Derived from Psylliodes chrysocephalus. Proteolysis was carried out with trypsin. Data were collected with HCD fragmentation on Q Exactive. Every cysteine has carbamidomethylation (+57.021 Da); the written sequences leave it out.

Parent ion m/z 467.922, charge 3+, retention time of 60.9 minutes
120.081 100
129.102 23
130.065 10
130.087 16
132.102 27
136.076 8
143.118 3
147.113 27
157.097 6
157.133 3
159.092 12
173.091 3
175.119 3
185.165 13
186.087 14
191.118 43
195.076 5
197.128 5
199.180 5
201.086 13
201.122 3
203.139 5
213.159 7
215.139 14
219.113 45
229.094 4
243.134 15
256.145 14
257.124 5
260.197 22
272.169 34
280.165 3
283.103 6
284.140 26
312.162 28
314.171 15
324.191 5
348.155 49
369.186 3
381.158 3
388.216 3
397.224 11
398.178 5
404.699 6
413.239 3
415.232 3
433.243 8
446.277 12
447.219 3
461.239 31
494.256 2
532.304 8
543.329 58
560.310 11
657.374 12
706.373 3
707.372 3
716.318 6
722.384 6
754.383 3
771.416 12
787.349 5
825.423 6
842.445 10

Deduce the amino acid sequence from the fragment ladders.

The precursor appears at m/z 467.922 with charge 3+; its neutral mass is 1400.744 Da.

y ladder, read from the C-terminal end, beginning with water plus a proton (19.018):
y1 147.113: +128.095 = K
y2 260.197: +113.084 = L/I
y3 446.277: +186.080 = W
y4 543.329: +97.052 = P
y5 657.374: +114.045 = N
y6 771.416: +114.042 = N
y7 842.445: +71.029 = A
Last y ion to whole peptide (MH+): 559.31 = a gap, left open

b ladder, starting at 1.007 for a proton, read from the N-terminus:
b2 219.113: +218.106 = tentatively A + F, order unknown
b3 348.155: +129.042 = E
b4 461.239: +113.084 = L/I
b5 560.310: +99.071 = V

That gives [gap 218.106]ELVANNPWLK; these steps do not settle the rest. Any L could be I.

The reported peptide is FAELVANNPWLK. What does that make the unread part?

218.106 Da is FA, whose residues add up to 218.106.
Whole peptide: calculated 1400.745 Da, measured 1400.744.

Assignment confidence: 99%
Fragment matches:
  147.113 y1
  260.197 y2
  446.277 y3
  543.329 y4
  272.169 y4++
  657.374 y5
  771.416 y6
  842.445 y7
  219.113 b2
  348.155 b3
  461.239 b4
  560.310 b5
  129.102 y1-H2O
  130.087 y1-NH3
  754.383 y6-NH3
  825.423 y7-NH3
  191.118 a2
  433.243 a4
  173.091 internal AE-CO
  185.165 internal LV-CO
  186.087 internal AN
  201.086 internal AE
  213.159 internal LV
  215.139 internal EL-CO
  229.094 internal NN
  243.134 internal EL
  256.145 internal PW-CO
  284.140 internal PW
  314.171 internal AEL
  397.224 internal PWL
  413.239 internal AELV
  120.081 imm F
  159.092 imm W